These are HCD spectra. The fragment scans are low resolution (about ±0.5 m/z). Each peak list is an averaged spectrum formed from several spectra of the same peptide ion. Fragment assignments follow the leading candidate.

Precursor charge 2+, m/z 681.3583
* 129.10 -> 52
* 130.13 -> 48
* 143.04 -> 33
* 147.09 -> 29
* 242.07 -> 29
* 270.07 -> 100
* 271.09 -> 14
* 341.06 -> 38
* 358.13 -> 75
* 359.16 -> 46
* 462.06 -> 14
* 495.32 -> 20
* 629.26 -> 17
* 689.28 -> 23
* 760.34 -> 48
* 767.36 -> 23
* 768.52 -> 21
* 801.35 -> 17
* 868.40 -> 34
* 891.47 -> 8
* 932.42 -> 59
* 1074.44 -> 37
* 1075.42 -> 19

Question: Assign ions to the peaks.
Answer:
  147.09 y1
  358.13 y3
  689.28 y6
  760.34 y7
  932.42 y9
  1074.44 y11
  891.47 b10
  129.10 y1-18
  270.07 b3-18
  629.26 y13-18(2+) or y13-17(2+)
  1075.42 y11+i

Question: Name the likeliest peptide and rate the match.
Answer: STVAATAAM[+15.9949]AINPK, secure

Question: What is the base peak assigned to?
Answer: The peak at m/z 270.07 is assigned to b3-18, which represents the first 3 residues (STV), charge 1+ after loss of water.

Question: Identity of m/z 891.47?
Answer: Ion b10 is the peak at m/z 891.47: the first 10 residues (STVAATAAMA), charge 1+.

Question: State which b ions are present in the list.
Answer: b10.

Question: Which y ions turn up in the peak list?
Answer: y1, y3, y6, y7, y9 and y11.